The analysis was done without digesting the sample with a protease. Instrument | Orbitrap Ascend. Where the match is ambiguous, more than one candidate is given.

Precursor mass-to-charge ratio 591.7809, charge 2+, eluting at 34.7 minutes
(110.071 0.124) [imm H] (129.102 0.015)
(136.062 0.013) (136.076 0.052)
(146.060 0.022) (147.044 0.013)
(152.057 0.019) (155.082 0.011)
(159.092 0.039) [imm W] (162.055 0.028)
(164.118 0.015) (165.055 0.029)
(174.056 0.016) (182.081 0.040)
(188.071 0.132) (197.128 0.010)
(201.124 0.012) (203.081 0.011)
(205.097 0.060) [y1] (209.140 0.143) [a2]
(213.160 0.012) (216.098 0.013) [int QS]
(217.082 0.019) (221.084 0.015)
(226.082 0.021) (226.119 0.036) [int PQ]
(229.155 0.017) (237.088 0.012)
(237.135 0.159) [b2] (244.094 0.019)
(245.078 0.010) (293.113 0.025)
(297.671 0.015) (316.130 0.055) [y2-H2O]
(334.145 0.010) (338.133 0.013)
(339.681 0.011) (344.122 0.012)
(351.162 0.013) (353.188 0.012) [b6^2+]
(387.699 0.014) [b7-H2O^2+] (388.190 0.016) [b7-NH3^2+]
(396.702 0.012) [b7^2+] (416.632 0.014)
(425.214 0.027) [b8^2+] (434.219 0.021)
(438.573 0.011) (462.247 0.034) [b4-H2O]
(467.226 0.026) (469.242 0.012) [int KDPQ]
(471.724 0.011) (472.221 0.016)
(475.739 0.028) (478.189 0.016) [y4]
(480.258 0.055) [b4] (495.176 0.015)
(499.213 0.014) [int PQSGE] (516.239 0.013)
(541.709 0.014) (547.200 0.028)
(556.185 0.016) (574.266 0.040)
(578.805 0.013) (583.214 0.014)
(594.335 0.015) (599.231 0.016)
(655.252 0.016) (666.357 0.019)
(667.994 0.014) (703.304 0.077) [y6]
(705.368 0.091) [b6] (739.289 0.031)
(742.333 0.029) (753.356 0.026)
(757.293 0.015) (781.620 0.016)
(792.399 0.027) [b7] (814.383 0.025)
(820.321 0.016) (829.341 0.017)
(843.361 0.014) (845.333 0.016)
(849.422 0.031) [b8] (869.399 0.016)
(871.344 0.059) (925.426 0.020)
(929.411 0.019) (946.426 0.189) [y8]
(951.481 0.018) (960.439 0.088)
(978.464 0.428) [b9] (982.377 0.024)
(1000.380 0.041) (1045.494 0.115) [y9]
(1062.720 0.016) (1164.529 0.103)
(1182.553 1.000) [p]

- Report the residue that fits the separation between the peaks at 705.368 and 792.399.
  Gap of 87.031 observed, consistent with residue mass 87.032 for serine (S).

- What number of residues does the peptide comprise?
  The peptide has 10 residues.

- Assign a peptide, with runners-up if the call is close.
  1. HVKDPQSGEW [99%]

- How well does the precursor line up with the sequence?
  The calculated value is m/z 591.7805, and the resulting error is +0.6 ppm.

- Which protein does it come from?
  Ubiquitin carboxyl-terminal hydrolase 48 (USP48, Q86UV5), residues 357 to 366.